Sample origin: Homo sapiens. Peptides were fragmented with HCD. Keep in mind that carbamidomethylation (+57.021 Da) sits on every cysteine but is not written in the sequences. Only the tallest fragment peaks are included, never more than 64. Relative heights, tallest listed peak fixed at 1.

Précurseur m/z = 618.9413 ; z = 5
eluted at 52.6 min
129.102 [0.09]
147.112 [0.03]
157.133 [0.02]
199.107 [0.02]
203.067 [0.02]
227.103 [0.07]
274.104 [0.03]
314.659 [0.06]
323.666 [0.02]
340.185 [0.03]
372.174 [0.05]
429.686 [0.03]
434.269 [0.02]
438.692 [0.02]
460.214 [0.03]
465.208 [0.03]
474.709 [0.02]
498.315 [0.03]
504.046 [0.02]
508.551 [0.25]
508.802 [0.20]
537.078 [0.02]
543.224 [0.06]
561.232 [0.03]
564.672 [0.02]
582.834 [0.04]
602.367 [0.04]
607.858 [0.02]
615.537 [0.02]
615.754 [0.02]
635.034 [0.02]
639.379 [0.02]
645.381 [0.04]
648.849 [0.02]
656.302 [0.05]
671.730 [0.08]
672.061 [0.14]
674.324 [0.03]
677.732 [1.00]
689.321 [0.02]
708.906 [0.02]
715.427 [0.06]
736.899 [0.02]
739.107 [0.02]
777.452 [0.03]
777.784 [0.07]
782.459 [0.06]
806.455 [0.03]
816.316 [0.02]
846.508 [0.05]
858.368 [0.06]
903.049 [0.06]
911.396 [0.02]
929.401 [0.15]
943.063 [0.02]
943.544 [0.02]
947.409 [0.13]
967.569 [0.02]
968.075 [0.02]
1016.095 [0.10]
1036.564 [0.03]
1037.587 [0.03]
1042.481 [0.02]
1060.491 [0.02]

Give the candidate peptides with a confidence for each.
[Carbamyl]-EEKMISDAIPELKASIKKGEDFVKTLK
Confidence: 99%

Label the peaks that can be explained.
y1-H2O (129.10) | y1 (147.11) | PE-CO internal (199.11) | SD internal (203.07) | PE internal (227.10) | a2 (274.10) | IPE internal (340.19) | b6-H2O++ (372.17) | b7-H2O++ (429.69) | b7++ (438.69) | b8-H2O++ (465.21) | b4-H2O (543.22) | b4 (561.23) | y15+++ (564.67) | y10++ (582.83) | y16+++ (602.37) | precursor-NH3^5 (615.54) | y17+++ (645.38) | b5-H2O (656.30) | b5 (674.32) | y18+++ (677.73) | y19+++ (715.43) | y20+++ (739.11) | y21+++ (777.45) | y21+++ isotope (777.78) | y14++ (782.46) | y22+++ (806.46) | y15++ (846.51) | b7-H2O (858.37) | y16++ (903.05) | b8-H2O (929.40) | b8 (947.41) | y17++ (967.57) | y17++ isotope (968.08) | y18++ (1016.10) | y9 (1036.56) | b9-H2O (1042.48) | b9 (1060.49)